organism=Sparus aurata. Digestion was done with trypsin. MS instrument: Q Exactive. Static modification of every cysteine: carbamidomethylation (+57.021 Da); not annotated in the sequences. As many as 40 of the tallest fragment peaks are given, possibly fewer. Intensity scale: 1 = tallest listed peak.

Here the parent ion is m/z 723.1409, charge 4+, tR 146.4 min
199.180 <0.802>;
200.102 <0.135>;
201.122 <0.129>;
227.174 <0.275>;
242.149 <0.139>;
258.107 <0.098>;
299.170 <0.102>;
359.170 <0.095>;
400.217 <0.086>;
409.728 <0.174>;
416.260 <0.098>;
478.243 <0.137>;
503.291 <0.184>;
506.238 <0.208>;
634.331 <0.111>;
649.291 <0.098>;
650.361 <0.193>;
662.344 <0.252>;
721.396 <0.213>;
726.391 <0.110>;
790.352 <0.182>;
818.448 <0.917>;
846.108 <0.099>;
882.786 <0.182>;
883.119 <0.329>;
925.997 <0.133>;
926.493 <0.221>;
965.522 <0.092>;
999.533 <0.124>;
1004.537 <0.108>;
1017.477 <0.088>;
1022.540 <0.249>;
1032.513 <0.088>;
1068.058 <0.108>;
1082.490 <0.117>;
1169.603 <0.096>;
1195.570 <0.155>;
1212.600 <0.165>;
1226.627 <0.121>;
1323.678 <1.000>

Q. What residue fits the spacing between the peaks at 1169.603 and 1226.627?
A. The gap amounts to 57.024; the matching residue is glycine (G) at residue mass 57.021.

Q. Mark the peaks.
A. 416.26 y4 | 503.29 y5 | 650.36 y6 | 721.40 y7 | 818.45 y8 | 409.73 y8 2+ | 965.52 y9 | 1022.54 y10 | 1169.60 y11 | 1226.63 y12 | 1323.68 y13 | 662.34 y13 2+ | 726.39 y14 2+ | 926.00 y19 2+ | 999.53 y20 2+ | 1068.06 y21 2+ | 227.17 b2 | 199.18 a2 | 242.15 int LQ | 258.11 int QE | 299.17 int GGAL | 359.17 int PGFG | 506.24 int PGFGF | 926.49 y19 2+ M+1

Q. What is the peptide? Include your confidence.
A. LLQEGTLHFTGGALKPGFGFPAFSGIAR, 0.99

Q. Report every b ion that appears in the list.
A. b2.

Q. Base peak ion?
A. m/z 1323.678 is due to y13, that is, the last 13 residues (PGFGFPAFSGIAR), charge 1+.